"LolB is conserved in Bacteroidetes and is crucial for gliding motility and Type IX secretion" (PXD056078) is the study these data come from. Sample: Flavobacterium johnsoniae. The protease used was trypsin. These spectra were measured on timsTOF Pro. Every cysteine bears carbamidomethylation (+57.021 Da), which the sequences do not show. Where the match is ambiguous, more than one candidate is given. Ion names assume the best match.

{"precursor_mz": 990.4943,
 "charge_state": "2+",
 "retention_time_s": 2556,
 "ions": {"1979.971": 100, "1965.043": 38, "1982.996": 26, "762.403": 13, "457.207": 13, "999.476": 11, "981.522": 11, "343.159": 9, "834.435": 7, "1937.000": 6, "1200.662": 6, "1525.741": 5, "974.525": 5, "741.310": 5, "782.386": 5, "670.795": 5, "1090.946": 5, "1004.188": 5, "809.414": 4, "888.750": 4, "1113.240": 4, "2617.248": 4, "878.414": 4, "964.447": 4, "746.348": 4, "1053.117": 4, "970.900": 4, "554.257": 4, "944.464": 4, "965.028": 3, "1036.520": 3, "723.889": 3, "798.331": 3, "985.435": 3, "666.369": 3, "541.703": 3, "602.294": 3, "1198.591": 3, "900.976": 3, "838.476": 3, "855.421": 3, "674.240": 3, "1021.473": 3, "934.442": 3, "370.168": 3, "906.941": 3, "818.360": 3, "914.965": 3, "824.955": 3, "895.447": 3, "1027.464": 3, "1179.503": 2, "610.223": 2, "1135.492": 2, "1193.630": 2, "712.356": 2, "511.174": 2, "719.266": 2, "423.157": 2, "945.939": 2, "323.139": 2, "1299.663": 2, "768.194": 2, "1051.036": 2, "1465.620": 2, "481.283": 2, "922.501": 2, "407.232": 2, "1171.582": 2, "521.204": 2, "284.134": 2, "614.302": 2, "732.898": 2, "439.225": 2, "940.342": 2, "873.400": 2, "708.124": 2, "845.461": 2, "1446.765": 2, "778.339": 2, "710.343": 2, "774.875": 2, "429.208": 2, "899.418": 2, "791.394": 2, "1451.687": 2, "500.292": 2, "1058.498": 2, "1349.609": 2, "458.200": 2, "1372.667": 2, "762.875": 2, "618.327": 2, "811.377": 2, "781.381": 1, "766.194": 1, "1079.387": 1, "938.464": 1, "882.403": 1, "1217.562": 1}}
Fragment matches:
m/z 407.23: y3 +LM(ox)K
m/z 710.34: y6 +SSE
m/z 809.41: y7 +V
m/z 922.50: y8 +I
m/z 1036.52: y9 +N
m/z 762.40: y13²⁺
m/z 343.16: b3 +NVE
m/z 457.21: b4 +N
m/z 554.26: b5 +P
m/z 781.38: b7 +QV
m/z 944.46: b8 +Y
m/z 1058.50: b9 +N
m/z 1171.58: b10 +I
m/z 791.39: y7-H2O
Interpretation: NVENPQVYNIVSSELM(ox)K - 0.90
Mods: oxidation on M16
Calculated monoisotopic mass: 1978.9670 Da
Mass error: +3.6 ppm
Backbone bonds with an ion: 9 of 16
Precursor neutral mass: 1978.974 Da